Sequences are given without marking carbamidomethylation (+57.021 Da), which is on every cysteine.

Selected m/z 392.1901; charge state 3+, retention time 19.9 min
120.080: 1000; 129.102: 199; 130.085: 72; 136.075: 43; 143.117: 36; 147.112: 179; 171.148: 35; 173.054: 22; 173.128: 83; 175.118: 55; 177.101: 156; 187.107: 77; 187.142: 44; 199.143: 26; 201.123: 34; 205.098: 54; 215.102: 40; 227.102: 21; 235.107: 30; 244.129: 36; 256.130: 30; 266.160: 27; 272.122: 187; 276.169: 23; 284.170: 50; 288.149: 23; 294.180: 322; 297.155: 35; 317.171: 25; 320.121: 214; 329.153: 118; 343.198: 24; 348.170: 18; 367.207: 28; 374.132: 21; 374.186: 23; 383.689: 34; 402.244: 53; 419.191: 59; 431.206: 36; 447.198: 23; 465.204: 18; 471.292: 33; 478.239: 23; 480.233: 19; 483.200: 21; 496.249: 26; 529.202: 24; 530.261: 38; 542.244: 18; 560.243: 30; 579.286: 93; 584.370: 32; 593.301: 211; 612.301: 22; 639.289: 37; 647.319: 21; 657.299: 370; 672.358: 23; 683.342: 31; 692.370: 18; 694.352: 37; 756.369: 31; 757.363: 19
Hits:
1. FGDVVPEM(+15.99)HK (prob. 0.99)
Formula: C52H79N13O16S
Calculated mass: 1173.5488 Da
Error: -0.3 ppm
Bonds covered: 8 of 9
Taxon: Caenorhabditis elegans
Measured neutral mass: 1173.548 Da
Order not fixed by the main ion series: F1-G2
Peak labels: 147.112: y1 +K, 284.170: y2 +H, 431.206: y3 +M(+15.99), 560.243: y4 +E, 657.299: y5 +P, 329.153: y5(2+), 756.369: y6 +V, 205.098: b2 +FG, 320.121: b3 +D, 419.191: b4 +V, 129.102: y1-H2O, 130.085: y1-NH3, 266.160: y2-H2O, 367.207: y3-CH4SO, 496.249: y4-CH4SO, 542.244: y4-H2O, 593.301: y5-CH4SO, 639.289: y5-H2O, 297.155: y5-CH4SO(2+), 692.370: y6-CH4SO, 177.101: a2, 171.148: int VV-CO, 173.054: int GD, 187.107: int DV-CO, 199.143: int VV, 215.102: int DV, 227.102: int PE, 272.122: int GDV, 120.080: imm. F

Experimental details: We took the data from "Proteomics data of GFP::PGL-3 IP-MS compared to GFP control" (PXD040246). In terms of species, the sample is from Caenorhabditis elegans. Sample details: material: embryos; treatment: heat stress (26 °C); extract: GFP-Trap immunoprecipitation. Protease used: trypsin. The measurements used Orbitrap Exploris 480 as the mass spectrometer and HCD for fragmentation.